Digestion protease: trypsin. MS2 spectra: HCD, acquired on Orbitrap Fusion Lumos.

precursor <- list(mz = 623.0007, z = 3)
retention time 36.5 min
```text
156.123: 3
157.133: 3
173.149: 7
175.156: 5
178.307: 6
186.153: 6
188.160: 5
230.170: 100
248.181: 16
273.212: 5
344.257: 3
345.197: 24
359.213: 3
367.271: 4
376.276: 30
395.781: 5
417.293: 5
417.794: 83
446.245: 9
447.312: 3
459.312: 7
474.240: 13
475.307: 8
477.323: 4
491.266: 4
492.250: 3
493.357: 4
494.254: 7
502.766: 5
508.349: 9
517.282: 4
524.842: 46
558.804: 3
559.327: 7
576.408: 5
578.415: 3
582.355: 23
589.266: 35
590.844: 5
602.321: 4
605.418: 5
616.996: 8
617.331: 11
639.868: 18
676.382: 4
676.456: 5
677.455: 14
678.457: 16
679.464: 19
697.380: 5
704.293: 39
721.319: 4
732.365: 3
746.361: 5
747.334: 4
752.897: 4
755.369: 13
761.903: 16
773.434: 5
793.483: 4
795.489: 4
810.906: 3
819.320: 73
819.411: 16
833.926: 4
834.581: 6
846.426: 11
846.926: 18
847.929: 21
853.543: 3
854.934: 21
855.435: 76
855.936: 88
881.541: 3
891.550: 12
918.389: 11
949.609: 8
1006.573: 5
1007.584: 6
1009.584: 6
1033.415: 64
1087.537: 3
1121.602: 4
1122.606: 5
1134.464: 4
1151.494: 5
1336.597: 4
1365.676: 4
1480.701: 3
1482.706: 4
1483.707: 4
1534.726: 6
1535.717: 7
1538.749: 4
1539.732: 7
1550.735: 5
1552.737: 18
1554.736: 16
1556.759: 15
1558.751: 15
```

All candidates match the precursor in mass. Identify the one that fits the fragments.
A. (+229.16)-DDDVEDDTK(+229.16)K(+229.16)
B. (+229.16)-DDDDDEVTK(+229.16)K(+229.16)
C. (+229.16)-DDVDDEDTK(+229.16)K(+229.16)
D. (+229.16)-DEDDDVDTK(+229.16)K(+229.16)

Choice D, (+229.16)-DEDDDVDTK(+229.16)K(+229.16).

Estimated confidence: 99%
Annotated peaks: {"376.276": "y1", "367.271": "y2++", "834.581": "y3", "417.794": "y3++", "949.609": "y4", "475.307": "y4++", "524.842": "y5++", "582.355": "y6++", "639.868": "y7++", "697.380": "y8++", "761.903": "y9++", "345.197": "b1", "474.240": "b2", "589.266": "b3", "704.293": "b4", "819.320": "b5", "918.389": "b6", "1033.415": "b7", "1134.464": "b8", "746.361": "b9++", "752.897": "y9-H2O++", "446.245": "a2", "616.996": "p-H2O+++", "617.331": "p-NH3+++", "459.312": "internal-TK(+229.16)", "230.170": "cleaved tag"}